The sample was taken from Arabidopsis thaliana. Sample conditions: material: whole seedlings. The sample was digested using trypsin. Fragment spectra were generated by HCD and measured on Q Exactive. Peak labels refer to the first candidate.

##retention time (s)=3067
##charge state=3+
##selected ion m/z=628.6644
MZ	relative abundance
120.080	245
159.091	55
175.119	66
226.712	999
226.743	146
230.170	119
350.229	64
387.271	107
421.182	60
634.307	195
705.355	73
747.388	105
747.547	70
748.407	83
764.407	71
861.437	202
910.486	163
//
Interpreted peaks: 120.08 is F immonium; 175.12 is y1; 230.17 is whole tag; 387.27 is y3; 634.31 is b4; 747.39 is b5; 861.44 is b6; 910.49 is y7
ID: [TMT6plex]-ESMGLNLFNFDVIR, fairly confident
Mods: a TMT 6/10/11-plex tag on the N-terminus; Chemical formula: C82[13C]4H135N20[15N]O24S; Error: -5.3 ppm; Explained intensity: 43%; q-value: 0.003; Protein's organism: Arabidopsis thaliana; Measured neutral mass: 1882.971 Da; Stretches of unproven order: E1-G4, F8-D11, V12-I13